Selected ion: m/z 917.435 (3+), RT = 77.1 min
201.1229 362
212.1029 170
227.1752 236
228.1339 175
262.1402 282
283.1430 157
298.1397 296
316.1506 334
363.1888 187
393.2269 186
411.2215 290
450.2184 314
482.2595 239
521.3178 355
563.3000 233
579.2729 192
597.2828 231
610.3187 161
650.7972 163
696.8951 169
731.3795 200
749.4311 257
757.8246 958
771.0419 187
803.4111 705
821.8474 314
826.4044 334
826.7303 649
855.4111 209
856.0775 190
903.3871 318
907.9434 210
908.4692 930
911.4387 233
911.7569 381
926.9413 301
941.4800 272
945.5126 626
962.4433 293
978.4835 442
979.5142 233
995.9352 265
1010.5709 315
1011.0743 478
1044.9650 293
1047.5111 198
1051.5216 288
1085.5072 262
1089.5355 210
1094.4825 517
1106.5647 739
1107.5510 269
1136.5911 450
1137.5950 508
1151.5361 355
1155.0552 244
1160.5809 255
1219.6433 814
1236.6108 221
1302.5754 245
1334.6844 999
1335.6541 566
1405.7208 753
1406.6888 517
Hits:
#1 DASPANTGLAPPPTADQYPSVVLSTDK + a potassium ion in place of a proton (+37.956 Da) (site open) - 40%
Annotation: [(262.1402, "y2"), (363.1888, "y3"), (450.2184, "y4"), (563.3000, "y5"), (945.5126, "y9"), (926.9413, "y17^2"), (962.4433, "y18^2"), (1047.5111, "y20^2"), (1155.0552, "y22^2"), (826.4044, "y24^3"), (855.4111, "y25^3"), (610.3187, "y11-17^2"), (1089.5355, "y21-17^2"), (911.4387, "precursor-18^3"), (911.7569, "precursor-17^3")]

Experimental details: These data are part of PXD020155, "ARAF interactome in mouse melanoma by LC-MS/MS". This sample is of Mus musculus origin. Experimental condition: strain: NRAS-mutated mouse melanoma cells; material: cultured melanoma cells; medium: HAM F-12 with 10% fetal bovine serum; extract: anti-ARAF immunoprecipitation, on-bead tryptic digest. The peptides come from proteins digested with trypsin. The spectra come from Q Exactive HF-X, and fragmentation was by HCD.